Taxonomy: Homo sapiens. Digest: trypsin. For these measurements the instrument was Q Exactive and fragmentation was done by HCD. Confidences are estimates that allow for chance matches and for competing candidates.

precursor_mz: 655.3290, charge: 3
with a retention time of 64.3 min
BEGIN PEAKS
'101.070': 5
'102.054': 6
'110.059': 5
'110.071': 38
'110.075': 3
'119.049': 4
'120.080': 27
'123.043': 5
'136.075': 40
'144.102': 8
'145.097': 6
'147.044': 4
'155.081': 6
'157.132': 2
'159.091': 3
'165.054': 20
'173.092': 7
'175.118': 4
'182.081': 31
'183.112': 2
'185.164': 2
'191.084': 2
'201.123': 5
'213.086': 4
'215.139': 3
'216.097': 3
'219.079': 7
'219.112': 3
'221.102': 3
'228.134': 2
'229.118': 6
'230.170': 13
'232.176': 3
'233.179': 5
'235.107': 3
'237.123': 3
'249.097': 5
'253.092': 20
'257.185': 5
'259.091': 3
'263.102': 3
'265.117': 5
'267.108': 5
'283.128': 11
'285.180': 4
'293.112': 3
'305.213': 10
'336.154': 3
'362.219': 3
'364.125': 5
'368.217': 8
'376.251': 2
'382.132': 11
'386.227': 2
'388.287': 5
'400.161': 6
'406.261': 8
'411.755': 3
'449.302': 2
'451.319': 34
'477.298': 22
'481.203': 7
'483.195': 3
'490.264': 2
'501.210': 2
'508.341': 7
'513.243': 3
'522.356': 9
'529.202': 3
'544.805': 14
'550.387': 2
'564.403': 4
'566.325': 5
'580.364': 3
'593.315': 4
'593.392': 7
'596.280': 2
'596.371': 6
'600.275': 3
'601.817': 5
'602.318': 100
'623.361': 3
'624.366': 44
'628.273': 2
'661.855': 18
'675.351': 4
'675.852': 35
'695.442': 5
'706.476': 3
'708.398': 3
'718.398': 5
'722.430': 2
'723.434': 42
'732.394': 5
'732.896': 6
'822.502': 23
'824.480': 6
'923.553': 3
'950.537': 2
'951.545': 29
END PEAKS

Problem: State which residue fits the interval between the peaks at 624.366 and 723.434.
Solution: The residue mass of valine (V) is 99.068, which matches the gap of 99.068.

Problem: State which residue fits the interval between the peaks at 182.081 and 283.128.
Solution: Here the gap is 101.047, a match for threonine (T) with its residue mass of 101.048.

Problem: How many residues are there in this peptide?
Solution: Number of residues: 14.

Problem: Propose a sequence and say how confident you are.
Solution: [+304.2071]-TAFVVEHDFIM[+15.9949]ATY (99%)

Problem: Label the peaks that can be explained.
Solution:
- b8^2, 602.318
- b3, 624.366
- b4, 723.434
- imm Y, 136.075
- imm H, 110.071
- b9^2, 675.852
- y1, 182.081
- b6, 951.545
- imm F, 120.080
- b5, 822.502
- b2, 477.298
- internal-HD, 253.092
- b7^2, 544.805
- y2, 283.128
- internal-EHD, 382.132
- intact tag, 305.213
- b1, 406.261
- internal-AT, 173.092
- internal-VEHD, 481.203
- internal-M[+15.9949]A, 219.079
- internal-AT-CO, 145.097
- imm E, 102.054
- a3, 596.371
- internal-VE, 229.118
- internal-HDF, 400.161
- b10^2 iso1, 732.896
- internal-AT-H2O, 155.081
- internal-EH, 267.108
- b10^2, 732.394
- a4, 695.442
- internal-VE-CO, 201.123
- internal-EHD-H2O, 364.125
- y2-H2O, 265.117
- internal-EH-H2O, 249.097
- b8-H2O^2, 593.315
- y3-H2O, 336.154
- internal-EHDF, 529.202
- a6, 923.553
- y4-H2O, 483.195
- internal-DF, 263.102
- internal-DF-CO, 235.107
- internal-AF, 219.112
- internal-HDFI, 513.243
- internal-M[+15.9949]A-CO, 191.084
- a2, 449.302